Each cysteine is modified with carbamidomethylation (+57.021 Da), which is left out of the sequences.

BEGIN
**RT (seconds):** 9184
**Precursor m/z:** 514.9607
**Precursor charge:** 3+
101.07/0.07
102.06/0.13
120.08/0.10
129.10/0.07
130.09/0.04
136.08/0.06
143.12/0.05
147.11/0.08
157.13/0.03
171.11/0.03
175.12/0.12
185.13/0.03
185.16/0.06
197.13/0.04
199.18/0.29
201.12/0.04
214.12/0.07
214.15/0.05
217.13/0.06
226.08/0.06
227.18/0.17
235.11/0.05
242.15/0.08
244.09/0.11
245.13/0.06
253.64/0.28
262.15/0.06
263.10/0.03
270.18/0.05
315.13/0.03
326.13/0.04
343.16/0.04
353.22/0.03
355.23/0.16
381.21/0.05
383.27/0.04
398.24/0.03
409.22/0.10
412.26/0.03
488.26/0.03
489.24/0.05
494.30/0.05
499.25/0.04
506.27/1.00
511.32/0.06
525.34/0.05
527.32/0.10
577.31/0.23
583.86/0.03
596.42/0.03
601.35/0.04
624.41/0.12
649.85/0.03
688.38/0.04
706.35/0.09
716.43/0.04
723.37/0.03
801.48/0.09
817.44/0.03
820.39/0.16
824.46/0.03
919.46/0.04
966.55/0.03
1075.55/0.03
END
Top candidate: ILQIGVVNEAPFSR (99%)
Mods: none | Elemental formula: C70H115N19O20 | Cleavages seen: 12 of 13 | Protein: Desmocollin-2 (DSC2, Q02487) | Organism: Homo sapiens | Neutral mass: 1541.860 Da | Stretches of unproven order: none
Annotation: imm Q at 101.07 | imm E at 102.06 | imm F at 120.08 | internal IG-28 at 143.12 | internal IG at 171.11 | y_1 at 175.12 | a_2 at 199.18 | internal VN at 214.12 | internal LQ-28 at 214.15 | internal NE-18 at 226.08 | b_2 at 227.18 | internal FS at 235.11 | internal LQ at 242.15 | internal NE at 244.09 | y_2-17 at 245.13 | y_4^2 at 253.64 | y_2 at 262.15 | internal IGV at 270.18 | internal NEA at 315.13 | internal VNE at 343.16 | b_3 at 355.23 | internal QIGV at 398.24 | y_3 at 409.22 | internal LQIG at 412.26 | y_4-18 at 488.26 | y_4-17 at 489.24 | y_4 at 506.27 | b_5 at 525.34 | y_5 at 577.31 | a_6 at 596.42 | b_6 at 624.41 | y_12-18^2 at 649.85 | y_6 at 706.35 | y_7 at 820.39 | y_8 at 919.46 | b_9 at 966.55 | y_10 at 1075.55

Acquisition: Sample organism: Homo sapiens. Fragmentation was carried out by HCD.